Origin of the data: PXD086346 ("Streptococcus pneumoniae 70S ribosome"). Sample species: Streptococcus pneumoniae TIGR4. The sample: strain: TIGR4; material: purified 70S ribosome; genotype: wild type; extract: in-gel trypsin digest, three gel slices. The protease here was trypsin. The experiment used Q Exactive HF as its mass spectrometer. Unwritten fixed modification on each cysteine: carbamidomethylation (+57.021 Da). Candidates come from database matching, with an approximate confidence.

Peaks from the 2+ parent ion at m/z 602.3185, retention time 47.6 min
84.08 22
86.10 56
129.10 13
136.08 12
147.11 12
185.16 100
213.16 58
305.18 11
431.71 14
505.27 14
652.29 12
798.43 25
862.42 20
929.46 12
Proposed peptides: {"VLEPIM[Oxidation]EATGK": 0.99}
Precursor mass error: +0.6 ppm; Share of listed intensity explained: 94%; Cleavages seen: 6 of 10; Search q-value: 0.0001; From protein: Acetoin dehydrogenase complex, E2 component, dihydrolipoamide acetyltransferase (SP_1162, A0A0H2UQ85); Precursor neutral mass: 1202.622 Da
Matched peaks:
185.16  a2
213.16  b2
86.10  Imm-L/I
798.43  y8-64
84.08  Imm-K-17
862.42  y8
505.27  y5
431.71  y8^2
129.10  y1-18
147.11  y1
652.29  y6
305.18  y3